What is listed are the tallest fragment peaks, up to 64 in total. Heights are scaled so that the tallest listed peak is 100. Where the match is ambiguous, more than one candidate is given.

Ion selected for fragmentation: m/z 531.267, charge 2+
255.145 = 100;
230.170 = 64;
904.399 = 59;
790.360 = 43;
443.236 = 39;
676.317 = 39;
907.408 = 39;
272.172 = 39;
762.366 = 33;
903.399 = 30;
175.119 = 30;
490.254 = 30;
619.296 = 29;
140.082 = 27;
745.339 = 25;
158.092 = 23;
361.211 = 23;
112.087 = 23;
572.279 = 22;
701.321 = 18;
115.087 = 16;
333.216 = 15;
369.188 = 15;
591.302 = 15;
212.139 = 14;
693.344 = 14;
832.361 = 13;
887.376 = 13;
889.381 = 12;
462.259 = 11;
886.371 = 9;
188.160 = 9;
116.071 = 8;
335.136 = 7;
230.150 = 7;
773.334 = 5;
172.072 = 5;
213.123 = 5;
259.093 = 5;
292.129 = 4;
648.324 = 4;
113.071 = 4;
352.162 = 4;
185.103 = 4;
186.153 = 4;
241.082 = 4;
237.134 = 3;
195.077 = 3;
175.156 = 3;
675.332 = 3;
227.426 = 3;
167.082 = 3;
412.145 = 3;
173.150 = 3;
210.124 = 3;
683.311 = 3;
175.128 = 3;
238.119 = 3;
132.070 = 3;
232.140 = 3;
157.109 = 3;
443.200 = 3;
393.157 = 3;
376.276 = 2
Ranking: {"(tmt)-MEEGNPR": "very strong"}
Mods: a TMT 6/10/11-plex tag on the N-terminus; Calculated monoisotopic mass: 1060.5174 Da; Bonds covered: 6 of 6; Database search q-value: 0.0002; Source protein: Serine incorporator 3 (SERINC3, Q13530); Residues: 194-200; Species: Homo sapiens; Residues whose order the peaks leave open: none
Interpreted peaks: y1 = 175.119 | y2 = 272.172 | y4 = 443.236 | y5 = 572.279 | y6 = 701.321 | b1 = 361.211 | b2 = 490.254 | b3 = 619.296 | b4 = 676.317 | b5 = 790.360 | y1-H2O = 157.109 | y1-NH3 = 158.092 | y2-NH3 = 255.145 | y3-NH3 = 369.188 | y6-H2O = 683.311 | b5-NH3 = 773.334 | a1 = 333.216 | a2 = 462.259 | a3 = 591.302 | a4 = 648.324 | a5 = 762.366 | int. GN = 172.072 | int. EE-H2O = 241.082 | int. EE = 259.093 | imm(R-NH3) = 112.087 | cleaved tag = 230.170

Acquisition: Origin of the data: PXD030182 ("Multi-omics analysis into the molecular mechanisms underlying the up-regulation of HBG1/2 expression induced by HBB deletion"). Sample source (organism): Homo sapiens. Sample conditions: strain: HUDEP2; material: cells; mixed conditions: wild type and HBB knockout. Digestion of the proteins employed trypsin. Fragmentation was carried out by HCD, with LTQ Orbitrap as the instrument.